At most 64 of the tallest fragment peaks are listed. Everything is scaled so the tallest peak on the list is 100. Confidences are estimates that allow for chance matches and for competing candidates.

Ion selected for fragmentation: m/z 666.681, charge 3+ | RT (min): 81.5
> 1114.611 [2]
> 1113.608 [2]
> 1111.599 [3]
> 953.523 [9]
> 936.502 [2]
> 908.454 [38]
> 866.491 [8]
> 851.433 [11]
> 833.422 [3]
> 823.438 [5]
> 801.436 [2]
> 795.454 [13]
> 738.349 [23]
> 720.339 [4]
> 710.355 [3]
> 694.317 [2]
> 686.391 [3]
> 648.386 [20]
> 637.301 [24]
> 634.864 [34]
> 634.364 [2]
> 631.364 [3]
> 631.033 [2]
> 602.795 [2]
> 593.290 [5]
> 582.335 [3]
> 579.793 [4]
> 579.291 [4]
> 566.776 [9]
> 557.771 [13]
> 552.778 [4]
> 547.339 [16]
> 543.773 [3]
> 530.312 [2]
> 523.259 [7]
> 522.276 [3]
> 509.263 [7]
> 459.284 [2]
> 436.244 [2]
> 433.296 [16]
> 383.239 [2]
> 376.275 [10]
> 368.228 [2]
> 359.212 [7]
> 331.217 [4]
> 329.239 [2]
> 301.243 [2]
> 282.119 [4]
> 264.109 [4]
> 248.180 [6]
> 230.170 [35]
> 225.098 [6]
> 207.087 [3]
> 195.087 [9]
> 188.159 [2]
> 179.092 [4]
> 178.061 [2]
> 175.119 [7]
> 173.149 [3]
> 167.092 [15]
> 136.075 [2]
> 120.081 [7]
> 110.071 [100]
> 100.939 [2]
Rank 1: [TMT6plex]-EYDTIGHSAFTNGK[TMT6plex], 0.99
PTMs: a TMT 6/10/11-plex tag on the N-terminus and a TMT 6/10/11-plex tag on K14
Cleavages seen: 13 of 13
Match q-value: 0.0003
From protein: DnaJ homolog subfamily B member 9 (Dnajb9, Q9QYI6)
Measured neutral mass: 1997.021 Da
Stretches of unproven order: none
Fragment matches:
376.275 y1
433.296 y2
547.339 y3
648.386 y4
795.454 y5
866.491 y6
953.523 y7
359.212 b1
522.276 b2
637.301 b3
738.349 b4
851.433 b5
908.454 b6
523.259 b7 2+
566.776 b8 2+
530.312 y3-NH3
631.364 y4-NH3
936.502 y7-NH3
720.339 b4-H2O
833.422 b5-H2O
557.771 b8-H2O 2+
593.290 b9-H2O 2+
331.217 a1
710.355 a4
823.438 a5
167.092 int GH-CO
195.087 int GH
207.087 int HS-H2O
225.098 int HS
264.109 int GHS-H2O
282.119 int GHS
110.071 immonium H
120.081 immonium F
136.075 immonium Y
230.170 intact tag

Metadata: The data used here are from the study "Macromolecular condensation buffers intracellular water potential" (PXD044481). The sample comes from Mus musculus. Protease: trypsin. The measurements used Q Exactive as the mass spectrometer and HCD for fragmentation.